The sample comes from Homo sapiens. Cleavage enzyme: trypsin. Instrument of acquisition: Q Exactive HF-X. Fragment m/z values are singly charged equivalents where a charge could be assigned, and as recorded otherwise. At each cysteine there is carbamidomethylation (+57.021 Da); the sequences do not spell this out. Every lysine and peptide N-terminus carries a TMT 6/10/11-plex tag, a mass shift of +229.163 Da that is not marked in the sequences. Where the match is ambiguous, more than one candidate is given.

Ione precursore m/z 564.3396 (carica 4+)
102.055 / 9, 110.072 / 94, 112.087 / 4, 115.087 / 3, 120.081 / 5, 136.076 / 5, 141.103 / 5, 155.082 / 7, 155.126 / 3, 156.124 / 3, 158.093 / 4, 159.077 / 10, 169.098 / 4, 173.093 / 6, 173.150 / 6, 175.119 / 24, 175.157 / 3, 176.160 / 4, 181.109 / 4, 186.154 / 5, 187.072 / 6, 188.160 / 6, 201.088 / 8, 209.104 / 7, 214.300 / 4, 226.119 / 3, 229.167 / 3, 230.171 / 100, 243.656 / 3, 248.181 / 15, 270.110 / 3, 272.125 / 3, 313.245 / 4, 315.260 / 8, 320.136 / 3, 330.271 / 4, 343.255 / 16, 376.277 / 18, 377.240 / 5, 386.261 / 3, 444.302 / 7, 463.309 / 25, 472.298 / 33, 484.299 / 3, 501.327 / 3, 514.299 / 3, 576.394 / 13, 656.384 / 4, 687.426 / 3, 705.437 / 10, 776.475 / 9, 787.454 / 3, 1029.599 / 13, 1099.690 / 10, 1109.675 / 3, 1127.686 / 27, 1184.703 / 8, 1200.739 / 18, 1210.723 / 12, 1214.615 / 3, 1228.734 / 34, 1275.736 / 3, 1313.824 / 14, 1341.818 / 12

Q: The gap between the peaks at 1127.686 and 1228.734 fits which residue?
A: Observed difference: 101.048. Matching residue: threonine (T). Residue mass: 101.048.

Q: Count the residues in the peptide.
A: It contains 14 residues.

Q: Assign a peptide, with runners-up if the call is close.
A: LEPSNKTIHAELSK - near certain, 99%

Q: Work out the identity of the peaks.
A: {"376.277": "y1", "463.309": "y2", "576.394": "y3", "705.437": "y4", "776.475": "y5", "343.255": "b1", "472.298": "b2", "656.384": "b4", "1127.686": "b6", "1228.734": "b7", "1341.818": "b8", "687.426": "y4-H2O", "1109.675": "b6-H2O", "1210.723": "b7-H2O", "315.260": "a1", "444.302": "a2", "1099.690": "a6", "1200.739": "a7", "1313.824": "a8", "173.093": "internal-AE-CO", "181.109": "internal-HA-CO", "201.088": "internal-AE", "209.104": "internal-HA", "102.055": "imm(E)", "110.072": "imm(H)", "230.171": "whole tag"}

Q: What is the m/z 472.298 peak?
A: The annotation at m/z 472.298 is b2, which stands for the first 2 residues (LE), charge 1+.